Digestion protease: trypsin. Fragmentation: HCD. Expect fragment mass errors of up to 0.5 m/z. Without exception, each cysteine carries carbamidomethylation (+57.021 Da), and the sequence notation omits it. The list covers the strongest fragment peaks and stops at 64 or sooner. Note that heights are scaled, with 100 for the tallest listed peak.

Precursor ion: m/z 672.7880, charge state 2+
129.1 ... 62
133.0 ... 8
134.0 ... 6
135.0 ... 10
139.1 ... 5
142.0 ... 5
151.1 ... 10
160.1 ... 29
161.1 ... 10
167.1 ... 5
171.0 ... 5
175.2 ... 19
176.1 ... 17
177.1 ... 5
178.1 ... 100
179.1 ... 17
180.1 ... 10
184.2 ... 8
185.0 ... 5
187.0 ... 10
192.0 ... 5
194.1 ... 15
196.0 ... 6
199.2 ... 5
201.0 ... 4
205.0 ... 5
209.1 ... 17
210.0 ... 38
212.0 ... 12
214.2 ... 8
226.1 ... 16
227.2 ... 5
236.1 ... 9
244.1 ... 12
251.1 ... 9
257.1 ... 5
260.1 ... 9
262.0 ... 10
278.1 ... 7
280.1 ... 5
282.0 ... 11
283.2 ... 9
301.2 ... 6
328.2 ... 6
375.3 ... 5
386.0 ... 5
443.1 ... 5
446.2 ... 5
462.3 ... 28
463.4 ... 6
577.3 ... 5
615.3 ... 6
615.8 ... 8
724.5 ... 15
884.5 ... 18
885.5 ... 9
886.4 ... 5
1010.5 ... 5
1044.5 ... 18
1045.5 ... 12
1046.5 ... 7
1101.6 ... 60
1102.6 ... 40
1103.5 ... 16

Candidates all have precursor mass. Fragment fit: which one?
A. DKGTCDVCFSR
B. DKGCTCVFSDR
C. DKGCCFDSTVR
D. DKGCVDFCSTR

C; DKGCCFDSTVR. Matches among the b and y ions: 8 for A, 9 for B, 12 for C and 9 for D.

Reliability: 99%
Interpreted peaks: 175.2 [y1]; 226.1 [b2-H2O]; 244.1 [b2]; 257.1 [y2-NH3]; 301.2 [b3]; 375.3 [y3]; 462.3 [y4]; 463.4 [y4 iso1]; 577.3 [y5]; 615.3 [y10++]; 724.5 [y6]; 884.5 [y7]; 885.5 [y7 iso1]; 1044.5 [y8]; 1045.5 [y8 iso1]; 1101.6 [y9]; 1102.6 [y9 iso1]